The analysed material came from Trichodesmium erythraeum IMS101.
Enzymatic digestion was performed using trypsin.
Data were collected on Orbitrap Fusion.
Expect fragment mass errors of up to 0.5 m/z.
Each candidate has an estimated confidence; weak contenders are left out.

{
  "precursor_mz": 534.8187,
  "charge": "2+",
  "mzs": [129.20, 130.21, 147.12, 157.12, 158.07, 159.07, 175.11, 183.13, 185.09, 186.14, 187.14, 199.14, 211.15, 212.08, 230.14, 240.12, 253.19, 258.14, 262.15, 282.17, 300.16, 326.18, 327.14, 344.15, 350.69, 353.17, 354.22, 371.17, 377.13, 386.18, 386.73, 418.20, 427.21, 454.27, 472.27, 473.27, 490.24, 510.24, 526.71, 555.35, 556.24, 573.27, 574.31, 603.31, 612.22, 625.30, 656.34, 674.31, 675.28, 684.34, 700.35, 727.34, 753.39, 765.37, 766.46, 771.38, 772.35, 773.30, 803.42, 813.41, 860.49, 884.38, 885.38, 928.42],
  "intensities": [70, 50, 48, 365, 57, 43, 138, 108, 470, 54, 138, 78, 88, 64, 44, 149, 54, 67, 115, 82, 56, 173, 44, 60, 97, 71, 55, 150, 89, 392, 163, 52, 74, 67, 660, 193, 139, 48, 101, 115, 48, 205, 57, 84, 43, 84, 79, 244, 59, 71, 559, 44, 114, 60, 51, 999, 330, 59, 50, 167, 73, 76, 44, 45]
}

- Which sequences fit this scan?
  #1 ALLPTTPLDK, high

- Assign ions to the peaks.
  147.12 [y1 +K] | 262.15 [y2 +D] | 472.27 [y4 +PL] | 573.27 [y5 +T] | 674.31 [y6 +T] | 771.38 [y7 +P] | 386.18 [y7++] | 884.38 [y8 +L] | 185.09 [b2 +AL] | 454.27 [y4-H2O] | 555.35 [y5-H2O] | 656.34 [y6-H2O] | 753.39 [y7-H2O] | 490.24 [y9-H2O++] | 157.12 [a2] | 377.13 [b4-H2O or y7-H2O++] | 473.27 [y4 M+1] | 574.31 [y5 M+1] | 675.28 [y6 M+1] | 772.35 [y7 M+1] | 885.38 [y8 M+1]

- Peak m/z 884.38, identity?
  The ion y8 accounts for m/z 884.38: the last 8 residues (LPTTPLDK), charge 1+.